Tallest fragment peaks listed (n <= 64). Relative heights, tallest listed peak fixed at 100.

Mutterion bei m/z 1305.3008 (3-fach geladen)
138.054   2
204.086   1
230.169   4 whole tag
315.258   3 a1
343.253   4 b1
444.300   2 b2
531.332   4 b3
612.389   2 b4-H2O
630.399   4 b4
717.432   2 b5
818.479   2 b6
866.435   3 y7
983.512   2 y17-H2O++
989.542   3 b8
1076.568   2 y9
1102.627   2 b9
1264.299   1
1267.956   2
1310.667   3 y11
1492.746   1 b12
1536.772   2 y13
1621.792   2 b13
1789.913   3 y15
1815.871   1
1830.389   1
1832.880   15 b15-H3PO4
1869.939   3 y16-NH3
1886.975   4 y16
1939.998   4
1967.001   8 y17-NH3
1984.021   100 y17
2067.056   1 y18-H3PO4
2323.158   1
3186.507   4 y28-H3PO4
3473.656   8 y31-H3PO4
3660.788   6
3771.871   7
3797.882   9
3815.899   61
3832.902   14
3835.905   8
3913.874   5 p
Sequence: (tmt)-ITSVSTGNLC(cam)TEEQT(ph)PPPRPEAYPIPTQTYTR
ID confidence: 99%
Precursor error: -0.1 ppm
Bond coverage: 17 of 31
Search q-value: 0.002
Protein match: Afadin (AFDN, P55196)
Protein positions: 1197-1228
Organism: Homo sapiens
Measured neutral mass: 3912.881 Da
Order taken from the database: G7-N8, C10-E12, Q14-T15, P18-R19, P20-E21, A22-Y23, P24-I25, P26-R32

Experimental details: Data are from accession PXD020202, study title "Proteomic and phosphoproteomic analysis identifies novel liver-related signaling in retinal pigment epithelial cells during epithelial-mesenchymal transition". The sample originates from Homo sapiens. Experimental condition: strain: hiPSC-derived retinal pigment epithelium (from IMR-90 fibroblast iPSCs); material: cells. Protease: trypsin. Instrument = Q Exactive. Peaks come from MaxQuant's processed lists, in which most multiply charged fragments are given as 1+.